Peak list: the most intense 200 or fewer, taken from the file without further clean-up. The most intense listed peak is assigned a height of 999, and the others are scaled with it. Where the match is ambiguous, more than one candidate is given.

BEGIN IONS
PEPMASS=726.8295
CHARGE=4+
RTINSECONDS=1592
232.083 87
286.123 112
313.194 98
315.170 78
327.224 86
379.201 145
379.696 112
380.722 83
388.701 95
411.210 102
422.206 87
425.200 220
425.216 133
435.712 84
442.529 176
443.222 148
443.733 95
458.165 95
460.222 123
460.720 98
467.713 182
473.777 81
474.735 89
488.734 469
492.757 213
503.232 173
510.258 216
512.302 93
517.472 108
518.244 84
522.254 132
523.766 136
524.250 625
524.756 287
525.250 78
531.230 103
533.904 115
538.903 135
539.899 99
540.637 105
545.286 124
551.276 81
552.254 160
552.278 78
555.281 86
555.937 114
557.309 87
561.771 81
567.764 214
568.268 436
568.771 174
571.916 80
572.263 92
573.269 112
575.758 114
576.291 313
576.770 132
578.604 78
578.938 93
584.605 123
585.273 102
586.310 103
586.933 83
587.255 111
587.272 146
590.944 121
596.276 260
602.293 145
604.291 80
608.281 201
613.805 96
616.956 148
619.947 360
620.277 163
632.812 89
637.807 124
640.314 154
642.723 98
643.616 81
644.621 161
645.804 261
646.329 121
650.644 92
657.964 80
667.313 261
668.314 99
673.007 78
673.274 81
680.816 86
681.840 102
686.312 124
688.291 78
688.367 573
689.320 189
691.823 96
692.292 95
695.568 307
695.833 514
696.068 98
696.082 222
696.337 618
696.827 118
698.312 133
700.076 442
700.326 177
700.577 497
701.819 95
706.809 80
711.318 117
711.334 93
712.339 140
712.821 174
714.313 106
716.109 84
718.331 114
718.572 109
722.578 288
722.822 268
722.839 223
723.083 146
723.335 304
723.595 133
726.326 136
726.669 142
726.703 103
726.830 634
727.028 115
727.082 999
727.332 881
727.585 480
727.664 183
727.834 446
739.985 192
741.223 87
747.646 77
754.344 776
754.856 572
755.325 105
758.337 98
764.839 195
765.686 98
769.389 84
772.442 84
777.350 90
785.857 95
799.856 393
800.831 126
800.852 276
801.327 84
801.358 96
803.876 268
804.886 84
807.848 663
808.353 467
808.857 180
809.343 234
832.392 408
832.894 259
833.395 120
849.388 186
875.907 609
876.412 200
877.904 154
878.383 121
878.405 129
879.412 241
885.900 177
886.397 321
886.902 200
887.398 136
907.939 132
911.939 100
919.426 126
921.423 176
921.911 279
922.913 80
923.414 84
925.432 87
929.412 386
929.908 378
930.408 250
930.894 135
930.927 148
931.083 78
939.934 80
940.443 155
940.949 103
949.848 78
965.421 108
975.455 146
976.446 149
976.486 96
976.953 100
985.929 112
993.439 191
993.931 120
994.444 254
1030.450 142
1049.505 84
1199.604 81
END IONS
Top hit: IKDAM[Oxidation]IC[Carbamidomethyl]AGASGVSSC[Carbamidomethyl]M[Dioxidation]GDSGGPLVC[Carbamidomethyl]KK
Assignment confidence: very low, 25%
Other candidates: n/a
Measured neutral mass: 2903.289 Da
Peak assignments:
| m/z | ion |
|---|---|
| 460.222 | b8++ |
| 460.720 | b8++ iso1 |
| 488.734 | b9++ |
| 522.254 | y10-NH3++ |
| 524.250 | b10++ |
| 524.756 | b10++ iso1 |
| 538.903 | y15+++ |
| 567.764 | b11++ |
| 571.916 | y16+++ |
| 587.272 | b12-H2O++ |
| 590.944 | y17+++ |
| 596.276 | b12++ |
| 619.947 | y18+++ |
| 620.277 | y18+++ iso1 |
| 643.616 | y19+++ |
| 645.804 | b13++ |
| 680.816 | b14-NH3++ |
| 686.312 | y21+++ |
| 688.367 | b6+ |
| 689.320 | b14++ |
| 722.578 | p-NH3++++ |
| 726.830 | p++++ |
| 727.082 | p++++ iso1 |
| 727.332 | p++++ iso2 |
| 727.585 | p++++ iso3 |
| 755.325 | y14-H2O++ |
| 777.350 | y23+++ |
| 807.848 | y15++ |
| 808.353 | y15++ iso1 |
| 808.857 | y15++ iso2 |
| 885.900 | y17++ |
| 886.397 | y17++ iso1 |
| 886.902 | y17++ iso2 |
| 887.398 | y17++ iso3 |
| 919.426 | b8+ |
| 929.412 | y18++ |
| 929.908 | y18++ iso1 |
| 930.408 | y18++ iso2 |
| 931.083 | y27+++ |
| 976.446 | b9+ |
| 993.439 | y20++ |
| 1030.450 | b10-NH3+ |

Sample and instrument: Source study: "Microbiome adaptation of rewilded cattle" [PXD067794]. Sample: Bos taurus. The study examines the gut microbiome of a herd of rewilded cattle foraging on forest plants, grasses and seaweeds, using metagenomics, metaproteomics and plant DNA sequencing. Faecal samples from one collection period were analysed by metaproteomics to see which forages are digested and how microbial functions look. The protein sample was treated with trypsin for digestion. Run on timsTOF Pro.